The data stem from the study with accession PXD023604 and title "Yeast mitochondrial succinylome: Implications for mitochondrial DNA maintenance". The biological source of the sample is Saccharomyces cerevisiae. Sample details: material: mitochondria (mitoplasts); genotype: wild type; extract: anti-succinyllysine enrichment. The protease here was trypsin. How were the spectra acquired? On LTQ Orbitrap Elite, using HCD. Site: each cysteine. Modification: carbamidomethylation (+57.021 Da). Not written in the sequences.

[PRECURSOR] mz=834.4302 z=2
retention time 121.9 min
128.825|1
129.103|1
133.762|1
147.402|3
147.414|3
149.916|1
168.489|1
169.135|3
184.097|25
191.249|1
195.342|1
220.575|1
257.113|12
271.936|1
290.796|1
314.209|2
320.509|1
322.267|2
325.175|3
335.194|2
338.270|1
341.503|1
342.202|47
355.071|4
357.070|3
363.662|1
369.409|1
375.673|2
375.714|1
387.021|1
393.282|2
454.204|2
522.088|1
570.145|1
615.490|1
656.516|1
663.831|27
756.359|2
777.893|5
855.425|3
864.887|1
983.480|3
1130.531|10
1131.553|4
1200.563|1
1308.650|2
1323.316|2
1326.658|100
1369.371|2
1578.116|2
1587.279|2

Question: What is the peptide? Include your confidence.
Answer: LK(succ)PVFQDLYESTK
Assignment confidence: 90%
Other candidates: none in contention

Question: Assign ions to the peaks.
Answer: 129.103 [y1-18] | 314.209 [a2] | 325.175 [b2-17] | 335.194 [y3] | 342.202 [b2] | 663.831 [y11^2] | 777.893 [y12^2] | 855.425 [y7] | 983.480 [y8] | 1130.531 [y9] | 1308.650 [y11-18] | 1326.658 [y11]

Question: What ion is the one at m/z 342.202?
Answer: The signal at m/z 342.202 corresponds to b2, namely the first 2 residues (LK), charge 1+.

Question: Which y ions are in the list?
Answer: y3, y7, y8, y9, y11 and y12.